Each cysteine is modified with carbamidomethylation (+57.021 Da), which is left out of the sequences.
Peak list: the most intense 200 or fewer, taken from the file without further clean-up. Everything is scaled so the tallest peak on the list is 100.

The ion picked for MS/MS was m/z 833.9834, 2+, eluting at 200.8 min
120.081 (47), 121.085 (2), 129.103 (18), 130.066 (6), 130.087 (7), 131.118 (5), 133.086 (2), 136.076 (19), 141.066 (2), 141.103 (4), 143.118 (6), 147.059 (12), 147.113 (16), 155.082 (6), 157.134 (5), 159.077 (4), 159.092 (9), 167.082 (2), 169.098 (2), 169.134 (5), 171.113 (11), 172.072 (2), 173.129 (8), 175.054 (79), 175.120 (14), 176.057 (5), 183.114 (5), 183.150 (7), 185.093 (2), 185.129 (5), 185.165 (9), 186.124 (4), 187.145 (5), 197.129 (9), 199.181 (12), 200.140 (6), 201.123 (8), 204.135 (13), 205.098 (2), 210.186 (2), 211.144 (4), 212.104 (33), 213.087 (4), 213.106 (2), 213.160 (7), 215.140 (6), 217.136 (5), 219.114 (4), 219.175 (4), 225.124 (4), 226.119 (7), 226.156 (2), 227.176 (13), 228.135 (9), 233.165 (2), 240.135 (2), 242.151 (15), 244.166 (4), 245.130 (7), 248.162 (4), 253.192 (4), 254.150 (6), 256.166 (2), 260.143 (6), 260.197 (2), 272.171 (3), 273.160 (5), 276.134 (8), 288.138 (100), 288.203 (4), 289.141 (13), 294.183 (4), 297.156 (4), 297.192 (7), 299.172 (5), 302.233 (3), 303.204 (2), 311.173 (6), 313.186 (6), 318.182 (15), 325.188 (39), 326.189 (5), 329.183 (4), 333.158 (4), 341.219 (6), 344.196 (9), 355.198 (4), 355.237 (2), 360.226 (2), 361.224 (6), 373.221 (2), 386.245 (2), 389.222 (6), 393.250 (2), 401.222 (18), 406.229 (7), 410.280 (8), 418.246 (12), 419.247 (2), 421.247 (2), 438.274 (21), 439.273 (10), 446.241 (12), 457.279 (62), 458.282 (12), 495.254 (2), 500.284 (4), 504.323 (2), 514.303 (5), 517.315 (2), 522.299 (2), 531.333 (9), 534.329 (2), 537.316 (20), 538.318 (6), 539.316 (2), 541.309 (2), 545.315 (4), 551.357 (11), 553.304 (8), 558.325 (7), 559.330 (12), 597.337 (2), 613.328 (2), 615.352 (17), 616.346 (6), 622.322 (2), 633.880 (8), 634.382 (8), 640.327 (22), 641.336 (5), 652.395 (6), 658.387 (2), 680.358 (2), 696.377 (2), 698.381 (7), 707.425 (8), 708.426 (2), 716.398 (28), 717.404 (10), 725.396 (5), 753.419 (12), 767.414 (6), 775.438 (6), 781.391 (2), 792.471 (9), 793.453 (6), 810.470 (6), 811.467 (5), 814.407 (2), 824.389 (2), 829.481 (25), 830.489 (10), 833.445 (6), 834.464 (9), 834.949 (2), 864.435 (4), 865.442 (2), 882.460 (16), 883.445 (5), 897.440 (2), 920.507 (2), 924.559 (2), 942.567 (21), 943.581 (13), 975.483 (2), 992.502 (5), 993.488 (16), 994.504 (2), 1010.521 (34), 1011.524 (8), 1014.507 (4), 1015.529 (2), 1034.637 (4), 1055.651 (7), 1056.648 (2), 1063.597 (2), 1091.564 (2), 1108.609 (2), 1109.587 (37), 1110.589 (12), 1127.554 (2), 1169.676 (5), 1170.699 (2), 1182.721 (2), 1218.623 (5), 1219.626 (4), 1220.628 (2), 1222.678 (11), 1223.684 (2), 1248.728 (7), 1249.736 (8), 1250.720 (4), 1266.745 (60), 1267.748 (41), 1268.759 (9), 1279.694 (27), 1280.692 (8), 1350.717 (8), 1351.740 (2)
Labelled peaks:
m/z 147.113: y1 +K
m/z 204.135: y2 +G
m/z 303.204: y3 +V
m/z 360.226: y4 +G
m/z 457.279: y5 +P
m/z 558.325: y6 +T
m/z 615.352: y7 +G
m/z 716.398: y8 +T
m/z 829.481: y9 +L
m/z 942.567: y10 +L
m/z 1055.651: y11 +I
m/z 1169.676: y12 +N
m/z 1266.745: y13 +P
m/z 633.880: y13²⁺
m/z 175.054: b1 +[Carbamyl]-M
m/z 288.138: b2 +L
m/z 401.222: b3 +L
m/z 725.396: b6 +PNI
m/z 129.103: y1-H2O
m/z 130.087: y1-NH3
m/z 186.124: y2-H2O
m/z 597.337: y7-H2O
m/z 698.381: y8-H2O
m/z 924.559: y10-H2O
m/z 1248.728: y13-H2O
m/z 1249.736: y13-NH3
m/z 147.059: a1
m/z 260.143: a2
m/z 254.150: int(PGV)
m/z 311.173: int(PGVG)
m/z 325.188: int(LPN)
m/z 341.219: int(NIL)
m/z 355.198: int(TPGV)
m/z 438.274: int(LLPN)
m/z 551.357: int(PNILL)
m/z 176.057: b1 M+1
m/z 289.141: b2 M+1
m/z 326.189: int(LPN) M+1
m/z 439.273: int(LLPN) M+1
m/z 458.282: y5 M+1
m/z 634.382: y13²⁺ M+1
m/z 717.404: y8 M+1
m/z 830.489: y9 M+1
m/z 1056.648: y11 M+1
m/z 1267.748: y13 M+1
m/z 1268.759: y13 M+2
Call: [Carbamyl]-MLLPNILLTGTPGVGK
Match confidence: secure, 99%
Formula: C75H131N19O21S
Theoretical neutral mass: 1665.9488 Da
Explained intensity: 43%
Cleavages seen: 15 of 15
Organism: Homo sapiens

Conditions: The sample was obtained from Homo sapiens. Sample conditions: run type: fraction series; strain: HEK293; material: cells; dose: 250 µg peptide; fraction: 05. Cleaved with trypsin. For these spectra the fragmentation method was HCD.